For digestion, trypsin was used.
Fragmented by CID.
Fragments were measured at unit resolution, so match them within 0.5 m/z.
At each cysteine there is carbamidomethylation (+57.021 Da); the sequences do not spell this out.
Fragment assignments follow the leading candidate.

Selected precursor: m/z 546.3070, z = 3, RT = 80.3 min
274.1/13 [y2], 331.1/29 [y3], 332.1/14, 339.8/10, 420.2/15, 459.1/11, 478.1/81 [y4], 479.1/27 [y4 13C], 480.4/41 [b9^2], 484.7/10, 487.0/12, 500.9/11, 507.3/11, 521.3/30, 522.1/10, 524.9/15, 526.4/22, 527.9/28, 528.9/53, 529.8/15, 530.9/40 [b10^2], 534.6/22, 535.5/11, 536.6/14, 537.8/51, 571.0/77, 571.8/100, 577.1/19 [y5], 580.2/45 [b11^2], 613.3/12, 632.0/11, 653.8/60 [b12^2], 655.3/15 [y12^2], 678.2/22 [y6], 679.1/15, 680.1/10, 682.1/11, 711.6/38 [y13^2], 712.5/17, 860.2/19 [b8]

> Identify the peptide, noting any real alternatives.
1) TLLFGEQAVTVFGVR - 99%

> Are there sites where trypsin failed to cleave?
No.

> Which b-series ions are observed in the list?
b8, b9, b10, b11 and b12.

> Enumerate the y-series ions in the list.
y2, y3, y4, y5, y6, y12 and y13.